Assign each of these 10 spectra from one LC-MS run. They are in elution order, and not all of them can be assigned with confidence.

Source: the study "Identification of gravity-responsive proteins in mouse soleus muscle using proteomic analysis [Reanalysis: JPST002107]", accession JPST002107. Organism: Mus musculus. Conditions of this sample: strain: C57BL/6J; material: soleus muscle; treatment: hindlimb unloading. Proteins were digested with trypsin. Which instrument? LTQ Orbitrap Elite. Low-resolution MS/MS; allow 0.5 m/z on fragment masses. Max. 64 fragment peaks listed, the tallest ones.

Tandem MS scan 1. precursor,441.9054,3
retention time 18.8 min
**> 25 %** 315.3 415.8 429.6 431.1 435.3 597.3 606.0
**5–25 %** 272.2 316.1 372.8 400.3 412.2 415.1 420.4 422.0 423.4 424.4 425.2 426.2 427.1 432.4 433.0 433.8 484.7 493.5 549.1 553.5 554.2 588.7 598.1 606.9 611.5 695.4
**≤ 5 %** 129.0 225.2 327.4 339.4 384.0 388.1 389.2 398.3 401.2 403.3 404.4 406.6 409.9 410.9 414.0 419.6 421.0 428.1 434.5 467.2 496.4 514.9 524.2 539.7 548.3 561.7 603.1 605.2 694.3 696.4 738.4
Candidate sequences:
1. INQQ(-17.03)LDTKQPR [long shot]
2. INQ(-17.03)QLDTKQPR [long shot]
Matched peaks for the leading candidate: y2 = 272.2 | y5++ = 315.3 | y6++ = 372.8 | y3 = 400.3 | y3 M+1 = 401.2 | y7++ = 429.6 | b4 = 467.2 | y9++ = 549.1 | y10++ = 606.0 | b6 = 695.4 | b6 M+1 = 696.4

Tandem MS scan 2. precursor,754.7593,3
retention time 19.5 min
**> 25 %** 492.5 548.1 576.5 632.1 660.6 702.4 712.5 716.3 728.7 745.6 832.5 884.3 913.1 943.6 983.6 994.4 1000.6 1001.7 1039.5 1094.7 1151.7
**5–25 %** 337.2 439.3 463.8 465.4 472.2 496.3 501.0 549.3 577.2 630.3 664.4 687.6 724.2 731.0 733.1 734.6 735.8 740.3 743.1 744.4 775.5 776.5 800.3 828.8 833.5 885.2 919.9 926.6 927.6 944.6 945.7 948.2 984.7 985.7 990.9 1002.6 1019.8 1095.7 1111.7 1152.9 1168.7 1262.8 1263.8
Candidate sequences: none found

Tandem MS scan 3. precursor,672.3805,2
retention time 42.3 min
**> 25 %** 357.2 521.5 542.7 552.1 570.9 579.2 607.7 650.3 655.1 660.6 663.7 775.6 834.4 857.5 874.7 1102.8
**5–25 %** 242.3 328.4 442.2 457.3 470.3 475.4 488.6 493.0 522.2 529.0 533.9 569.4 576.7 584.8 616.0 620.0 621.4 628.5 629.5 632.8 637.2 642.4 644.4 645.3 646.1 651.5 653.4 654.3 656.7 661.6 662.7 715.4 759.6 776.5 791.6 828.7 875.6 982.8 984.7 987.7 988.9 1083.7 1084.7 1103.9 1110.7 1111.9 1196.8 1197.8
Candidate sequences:
1. LQDLVDK(+57.02)LQSK [likely]
Matched peaks: b2 = 242.3 | b3 = 357.2 | b4 = 470.3 | y4 = 475.4 | y9++ = 552.1 | b5 = 569.4 | y10++ = 616.0 | y5 = 660.6 | y5 M+1 = 661.6 | precursor-H2O++ = 663.7 | y6 = 775.6 | y6 M+1 = 776.5 | y7 = 874.7 | y7 M+1 = 875.6 | b8 = 982.8 | y8 = 987.7 | y8 M+1 = 988.9 | y9-H2O = 1084.7 | y9 = 1102.8 | y9 M+1 = 1103.9 | b9 = 1110.7 | b9 M+1 = 1111.9

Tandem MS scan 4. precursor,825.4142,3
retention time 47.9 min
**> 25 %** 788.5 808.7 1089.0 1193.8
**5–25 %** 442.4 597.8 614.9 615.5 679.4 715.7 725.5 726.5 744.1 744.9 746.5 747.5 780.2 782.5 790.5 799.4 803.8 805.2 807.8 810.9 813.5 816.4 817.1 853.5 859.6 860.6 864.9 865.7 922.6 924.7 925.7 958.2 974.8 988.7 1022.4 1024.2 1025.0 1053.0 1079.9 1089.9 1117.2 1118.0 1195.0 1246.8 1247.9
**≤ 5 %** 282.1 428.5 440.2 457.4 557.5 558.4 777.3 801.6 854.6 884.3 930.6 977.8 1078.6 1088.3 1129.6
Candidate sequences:
1. (+57.02)-IKEVTERAEDEEEINAELTAK [toss-up]
2. IK(+57.02)EVTERAEDEEEINAELTAK [long shot]
Matched peaks for the leading candidate: b3 = 428.5 | b7++ = 457.4 | b9++ = 557.5 | b11++ = 679.4 | b12++ = 744.1 | y7 = 746.5 | y7 M+1 = 747.5 | b13++ = 808.7 | y8 or y15++ = 859.6 | y17++ = 974.8 | y9 = 988.7 | b17++ = 1022.4 | y18++ = 1024.2 | b18++ = 1078.6 | y19-H2O++ = 1079.9 | y19++ = 1089.0 | y11 = 1246.8

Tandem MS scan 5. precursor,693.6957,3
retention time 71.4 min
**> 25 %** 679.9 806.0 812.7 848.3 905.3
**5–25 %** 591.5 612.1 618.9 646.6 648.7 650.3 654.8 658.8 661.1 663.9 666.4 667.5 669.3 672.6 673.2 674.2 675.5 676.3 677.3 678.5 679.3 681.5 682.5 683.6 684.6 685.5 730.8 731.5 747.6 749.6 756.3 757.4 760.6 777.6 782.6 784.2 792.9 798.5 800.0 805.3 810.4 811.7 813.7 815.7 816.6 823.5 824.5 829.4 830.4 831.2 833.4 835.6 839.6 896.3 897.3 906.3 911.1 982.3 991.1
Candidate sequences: no confident match

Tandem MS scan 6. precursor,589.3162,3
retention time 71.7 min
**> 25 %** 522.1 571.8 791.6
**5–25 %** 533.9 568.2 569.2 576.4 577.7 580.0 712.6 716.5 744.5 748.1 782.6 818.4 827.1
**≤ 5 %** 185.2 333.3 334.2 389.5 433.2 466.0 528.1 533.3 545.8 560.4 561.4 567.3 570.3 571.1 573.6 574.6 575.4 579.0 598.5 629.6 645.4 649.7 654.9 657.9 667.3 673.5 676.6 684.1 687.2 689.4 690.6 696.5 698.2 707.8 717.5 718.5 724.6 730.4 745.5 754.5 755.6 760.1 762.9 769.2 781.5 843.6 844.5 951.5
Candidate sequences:
1. LASADIETYLLEK(+57.02)SR [toss-up]
2. LASADIETYLLE(+57.02)KSR [long shot]
Matched peaks for the leading candidate: b2 = 185.2 | y13-H2O+++ = 522.1 | y8++ = 533.9 | y4 = 576.4 | y9++ = 598.5 | y10++ = 654.9 | y5 = 689.4 | y11++ = 712.6 | y12++ = 748.1 | y13-H2O++ = 782.6 | y13++ = 791.6 | y14++ = 827.1

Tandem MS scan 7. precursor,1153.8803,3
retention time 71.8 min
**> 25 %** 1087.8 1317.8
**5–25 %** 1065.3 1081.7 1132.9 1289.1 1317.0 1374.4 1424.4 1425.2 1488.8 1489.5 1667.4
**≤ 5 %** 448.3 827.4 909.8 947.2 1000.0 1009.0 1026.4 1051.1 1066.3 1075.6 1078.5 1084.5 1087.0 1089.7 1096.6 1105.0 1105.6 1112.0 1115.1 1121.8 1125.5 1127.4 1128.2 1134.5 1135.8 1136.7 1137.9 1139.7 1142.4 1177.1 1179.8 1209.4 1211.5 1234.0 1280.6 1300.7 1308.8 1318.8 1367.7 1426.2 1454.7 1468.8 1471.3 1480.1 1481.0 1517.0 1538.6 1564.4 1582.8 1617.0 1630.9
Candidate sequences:
1. SLPSVETLGC(+57.02)TSVIC(+57.02)SDK(+57.02)TGTLTTNQMSVC(+57.02)R [long shot]
2. SLPSVETLGC(+57.02)TSVIC(+57.02)SD(+57.02)KTGTLTTNQMSVC(+57.02)R [long shot]
Matched peaks for the leading candidate: b8 = 827.4 | y18++ = 1065.3 | b20++ = 1075.6 | y9 = 1096.6 | y10 = 1209.4 | y23++ = 1317.0 | y12 = 1367.7 | y25++ = 1424.4 | y13 = 1468.8 | y26++ = 1488.8

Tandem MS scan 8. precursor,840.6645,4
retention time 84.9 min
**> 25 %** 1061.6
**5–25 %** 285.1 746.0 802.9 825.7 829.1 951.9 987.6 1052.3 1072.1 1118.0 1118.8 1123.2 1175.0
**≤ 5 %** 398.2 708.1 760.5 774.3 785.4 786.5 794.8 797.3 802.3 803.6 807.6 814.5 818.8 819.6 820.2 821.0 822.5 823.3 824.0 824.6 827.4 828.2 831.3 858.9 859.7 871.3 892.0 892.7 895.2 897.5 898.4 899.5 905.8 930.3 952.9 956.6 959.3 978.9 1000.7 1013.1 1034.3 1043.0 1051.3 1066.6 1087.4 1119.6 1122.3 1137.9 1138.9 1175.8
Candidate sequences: unknown

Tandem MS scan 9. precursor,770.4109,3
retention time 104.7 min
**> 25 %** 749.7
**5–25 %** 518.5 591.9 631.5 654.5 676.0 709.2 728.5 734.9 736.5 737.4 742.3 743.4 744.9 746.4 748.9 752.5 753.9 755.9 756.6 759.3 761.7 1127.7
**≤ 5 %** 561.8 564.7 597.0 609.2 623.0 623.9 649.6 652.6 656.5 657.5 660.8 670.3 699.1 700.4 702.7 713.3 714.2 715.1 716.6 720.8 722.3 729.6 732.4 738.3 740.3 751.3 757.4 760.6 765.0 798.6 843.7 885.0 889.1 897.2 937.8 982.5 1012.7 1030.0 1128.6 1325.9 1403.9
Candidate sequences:
1. (+57.02)-LDLAGRDLTDYLM(+15.99)KILTER [long shot]
2. LDLAGRD(+57.02)LTDYLM(+15.99)KILTER [long shot]
3. LD(+57.02)LAGRDLTDYLM(+15.99)KILTER [long shot]
Matched peaks for the leading candidate: y4 = 518.5 | y9++ = 591.9 | y5 = 631.5 | y10++ = 649.6 | y12++ = 756.6 | y6 = 759.3 | b7 = 798.6 | b10 = 1127.7 | b10 M+1 = 1128.6 | b12 = 1403.9

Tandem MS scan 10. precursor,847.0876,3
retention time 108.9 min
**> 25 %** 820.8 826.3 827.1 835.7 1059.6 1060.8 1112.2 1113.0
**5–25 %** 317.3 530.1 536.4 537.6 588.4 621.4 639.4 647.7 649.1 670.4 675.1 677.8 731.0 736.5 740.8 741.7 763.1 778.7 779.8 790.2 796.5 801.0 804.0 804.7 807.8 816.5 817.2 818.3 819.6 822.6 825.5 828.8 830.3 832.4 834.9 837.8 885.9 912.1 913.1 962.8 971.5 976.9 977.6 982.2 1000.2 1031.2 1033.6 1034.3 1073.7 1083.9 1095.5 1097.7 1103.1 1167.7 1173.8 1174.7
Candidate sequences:
1. M(+15.99)QGTLEDQIIQANPLLEAFGNAK and a sodium ion in place of a proton (+21.982 Da), position not fixed by the fragments [toss-up]
Matched peaks: y5 = 536.4 | y7 = 736.5 | b13++ = 740.8 | y8-NH3 = 832.4 | y10 = 1059.6 | b10 = 1167.7 | y11 = 1173.8